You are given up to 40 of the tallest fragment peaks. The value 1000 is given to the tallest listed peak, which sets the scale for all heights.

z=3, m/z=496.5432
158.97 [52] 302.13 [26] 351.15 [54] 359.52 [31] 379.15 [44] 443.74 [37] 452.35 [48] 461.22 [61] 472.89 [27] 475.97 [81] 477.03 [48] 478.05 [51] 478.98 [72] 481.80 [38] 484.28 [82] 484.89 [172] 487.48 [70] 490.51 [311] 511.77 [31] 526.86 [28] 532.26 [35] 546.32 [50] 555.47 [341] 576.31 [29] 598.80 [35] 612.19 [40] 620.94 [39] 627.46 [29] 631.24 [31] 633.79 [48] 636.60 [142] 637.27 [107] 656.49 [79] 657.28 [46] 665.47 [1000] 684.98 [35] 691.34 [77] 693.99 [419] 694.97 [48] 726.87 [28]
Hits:
  TGGYGSHSEVQHND (firm, 99%)
Calculated mass: 1486.6073 Da
Error: +0.3 ppm
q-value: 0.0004
Cleavage: one end was not made by the enzyme
Residues the ladder does not order: S6-E9, V10-H12, N13-D14
Fragment ions: {"665.47": "y12^2+", "693.99": "y13^2+", "555.47": "y10^2+", "490.51": "precursor-H2O^3+", "636.60": "y11^2+", "158.97": "b2", "379.15": "b4", "612.19": "y5", "620.94": "b12^2+", "526.86": "y9^2+"}

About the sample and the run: Experimental condition: run type: standard; material: synthetic tryptic peptide pool. Spectra were acquired by CID fragmentation; the instrument was Orbitrap Fusion ETD. The fragment scans are low resolution (about ±0.5 m/z). No biological sample was used; the peptides were synthesised.